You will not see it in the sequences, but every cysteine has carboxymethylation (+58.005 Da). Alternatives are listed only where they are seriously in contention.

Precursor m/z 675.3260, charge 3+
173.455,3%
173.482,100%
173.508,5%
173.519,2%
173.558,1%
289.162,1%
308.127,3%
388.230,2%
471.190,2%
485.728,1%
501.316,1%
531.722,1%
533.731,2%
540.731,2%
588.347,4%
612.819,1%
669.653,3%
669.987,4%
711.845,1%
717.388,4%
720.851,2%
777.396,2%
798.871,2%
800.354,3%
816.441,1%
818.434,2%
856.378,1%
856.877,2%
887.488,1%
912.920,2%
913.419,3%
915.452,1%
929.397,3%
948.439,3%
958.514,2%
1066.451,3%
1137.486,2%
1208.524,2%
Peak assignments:
m/z 308.127: y2
m/z 471.190: y3
m/z 800.354: y6
m/z 929.397: y7
m/z 1066.451: y8
m/z 533.731: y8++
m/z 1137.486: y9
m/z 1208.524: y10
m/z 798.871: y14++
m/z 856.378: y15++
m/z 912.920: y16++
m/z 948.439: y17++
m/z 717.388: b7
m/z 816.441: b8
m/z 887.488: b9
m/z 958.514: b10
m/z 612.819: b12++
m/z 720.851: b14++
m/z 777.396: b15++
m/z 711.845: b14-H2O++
m/z 669.653: prec-NH3+++
m/z 669.987: prec-NH3+++ M+1
m/z 856.877: y15++ M+1
m/z 913.419: y16++ M+1
Potential peptides:
* KALDSTTVAAHESEIYCK, probability 99%
Formula: C86H138N22O32S
Monoisotopic mass: 2022.9568 Da
Error: -0.3 ppm
Bonds covered: 13 of 17
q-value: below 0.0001
Measured neutral mass: 2022.956 Da

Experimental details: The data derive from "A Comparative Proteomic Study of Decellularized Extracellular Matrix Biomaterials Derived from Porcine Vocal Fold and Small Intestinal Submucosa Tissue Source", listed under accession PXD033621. The specimen is from Sus scrofa. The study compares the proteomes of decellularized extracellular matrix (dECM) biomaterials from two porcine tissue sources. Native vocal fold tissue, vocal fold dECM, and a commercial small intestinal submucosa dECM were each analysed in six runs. Experimental condition: material: vocal fold; treatment: native (not decellularized). The digesting enzyme was trypsin. Mass spectrometer used: Orbitrap Fusion.